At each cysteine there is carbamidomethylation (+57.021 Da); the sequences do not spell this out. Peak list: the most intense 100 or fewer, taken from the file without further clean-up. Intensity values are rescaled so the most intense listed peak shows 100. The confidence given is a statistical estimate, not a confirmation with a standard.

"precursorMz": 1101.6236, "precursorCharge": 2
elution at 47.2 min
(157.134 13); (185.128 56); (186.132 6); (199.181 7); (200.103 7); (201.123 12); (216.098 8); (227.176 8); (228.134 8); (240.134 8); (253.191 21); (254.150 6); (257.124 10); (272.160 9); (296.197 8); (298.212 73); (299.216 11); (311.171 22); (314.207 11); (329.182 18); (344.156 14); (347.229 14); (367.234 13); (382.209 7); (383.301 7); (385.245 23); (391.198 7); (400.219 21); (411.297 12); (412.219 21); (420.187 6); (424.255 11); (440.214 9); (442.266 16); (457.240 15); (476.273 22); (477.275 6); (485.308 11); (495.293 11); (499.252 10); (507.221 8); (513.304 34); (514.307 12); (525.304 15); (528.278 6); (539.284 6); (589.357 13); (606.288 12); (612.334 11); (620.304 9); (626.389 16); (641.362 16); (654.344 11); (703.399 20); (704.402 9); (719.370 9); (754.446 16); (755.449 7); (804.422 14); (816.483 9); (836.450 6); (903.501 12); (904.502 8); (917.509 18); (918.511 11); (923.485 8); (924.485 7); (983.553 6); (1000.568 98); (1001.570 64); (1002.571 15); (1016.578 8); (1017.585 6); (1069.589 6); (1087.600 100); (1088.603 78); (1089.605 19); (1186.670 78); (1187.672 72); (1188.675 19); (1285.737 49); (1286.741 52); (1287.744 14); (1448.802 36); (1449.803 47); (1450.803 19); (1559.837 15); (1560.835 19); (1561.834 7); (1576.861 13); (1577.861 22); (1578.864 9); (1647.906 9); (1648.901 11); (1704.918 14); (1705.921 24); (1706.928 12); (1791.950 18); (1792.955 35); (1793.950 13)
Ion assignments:
- 157.13: a2
- 185.13: b2
- 186.13: b2 13C
- 199.18: int. IL-CO
- 200.10: int. AQ
- 201.12: int. LS
- 216.10: int. SGA
- 227.18: int. IL
- 228.13: int. LN
- 257.12: int. GAQ
- 296.20: int. ILS-H2O
- 298.21: b3
- 299.22: b3 13C
- 314.21: int. ILS
- 329.18: int. LSGA
- 344.16: int. SGAQ
- 347.23: y3
- 383.30: a4
- 385.25: int. AILS
- 391.20: int. QYV
- 411.30: b4
- 412.22: int. PSLN
- 420.19: int. GAQY
- 476.27: y4
- 477.28: y4 13C
- 525.30: int. PSLNL
- 589.36: y5
- 626.39: b7
- 654.34: int. PSLNLE
- 703.40: y6
- 704.40: y6 13C
- 754.45: b8
- 755.45: b8 13C
- 816.48: y7
- 917.51: b9
- 918.51: b9 13C
- 1000.57: y9
- 1001.57: y9 13C
- 1002.57: y9 13C2
- 1016.58: b10
- 1017.59: b10 13C
- 1069.59: y10-H2O
- 1087.60: y10
- 1088.60: y10 13C
- 1089.61: y10 13C2
- 1186.67: y11
- 1187.67: y11 13C
- 1188.68: y11 13C2
- 1285.74: y12
- 1286.74: y12 13C
- 1287.74: y12 13C2
- 1448.80: y13
- 1449.80: y13 13C
- 1450.80: y13 13C2
- 1559.84: y14-NH3
- 1560.84: y14-NH3 13C
- 1561.83: y14-NH3 13C2
- 1576.86: y14
- 1577.86: y14 13C
- 1578.86: y14 13C2
- 1647.91: y15
- 1648.90: y15 13C
- 1704.92: y16
- 1705.92: y16 13C
- 1706.93: y16 13C2
- 1791.95: y17
- 1792.96: y17 13C
- 1793.95: y17 13C2
Interpretation: IAILSGAQYVVSPSLNLETVK
ID confidence: almost certain
PTMs: none
Monoisotopic mass: 2201.2307 Da
Share of listed intensity explained: 80%
Bonds covered: 16 of 20
Protein's organism: Thermoclostridium stercorarium
Stretches of unproven order: I1-A2, P13-S14, T19-K21

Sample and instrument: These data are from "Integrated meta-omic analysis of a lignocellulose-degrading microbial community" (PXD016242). Sample conditions: organism: SEM1b microbial consortium (Ruminiclostridium thermocellum, Coprothermobacter proteolyticus, Methanothermobacter thermautotrophicus and others); material: cells from culture; medium: spruce cellulose medium; time: 13 h. The protease here was trypsin. Precursors were fragmented using HCD; instrument: Q Exactive.